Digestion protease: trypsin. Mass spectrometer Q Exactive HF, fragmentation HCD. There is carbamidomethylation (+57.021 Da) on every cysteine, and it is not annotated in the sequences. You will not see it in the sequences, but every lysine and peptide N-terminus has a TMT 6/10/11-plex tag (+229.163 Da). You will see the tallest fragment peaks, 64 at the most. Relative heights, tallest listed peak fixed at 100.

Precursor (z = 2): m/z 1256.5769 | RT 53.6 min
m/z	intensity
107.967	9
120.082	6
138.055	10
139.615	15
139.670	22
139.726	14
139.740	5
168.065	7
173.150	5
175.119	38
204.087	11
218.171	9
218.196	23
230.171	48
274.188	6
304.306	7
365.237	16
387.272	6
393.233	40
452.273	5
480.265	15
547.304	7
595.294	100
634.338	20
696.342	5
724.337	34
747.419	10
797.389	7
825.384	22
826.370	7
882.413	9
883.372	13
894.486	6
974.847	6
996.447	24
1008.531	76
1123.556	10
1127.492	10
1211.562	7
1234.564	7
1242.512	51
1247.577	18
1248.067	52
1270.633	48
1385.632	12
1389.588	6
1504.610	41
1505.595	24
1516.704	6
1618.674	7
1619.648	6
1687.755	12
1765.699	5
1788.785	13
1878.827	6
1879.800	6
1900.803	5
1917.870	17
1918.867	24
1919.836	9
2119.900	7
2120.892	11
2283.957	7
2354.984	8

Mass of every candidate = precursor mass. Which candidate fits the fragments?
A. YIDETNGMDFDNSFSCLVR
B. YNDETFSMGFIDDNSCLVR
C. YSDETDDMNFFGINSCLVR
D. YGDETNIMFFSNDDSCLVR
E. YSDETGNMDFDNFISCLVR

Choice E (YSDETGNMDFDNFISCLVR).

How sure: very strong, 99%
Peak labels: [(120.082, "immonium F"), (175.119, "y1"), (230.171, "intact tag"), (274.188, "y2"), (365.237, "a1"), (387.272, "y3"), (393.233, "b1"), (452.273, "a2"), (480.265, "b2"), (547.304, "y4"), (595.294, "b3"), (634.338, "y5"), (696.342, "a4"), (724.337, "b4"), (747.419, "y6"), (797.389, "a5"), (825.384, "b5"), (882.413, "b6"), (894.486, "y7"), (996.447, "b7"), (1008.531, "y8"), (1123.556, "y9"), (1127.492, "b8"), (1242.512, "b9"), (1247.577, "precursor-H2O++"), (1248.067, "precursor-NH3++"), (1270.633, "y10"), (1389.588, "b10"), (1504.610, "b11"), (1516.704, "y12"), (1618.674, "b12"), (1687.755, "y14"), (1765.699, "b13"), (1788.785, "y15"), (1878.827, "b14"), (1900.803, "y16-NH3"), (1917.870, "y16"), (1918.867, "y16 M+1"), (2119.900, "y18"), (2120.892, "y18 M+1")]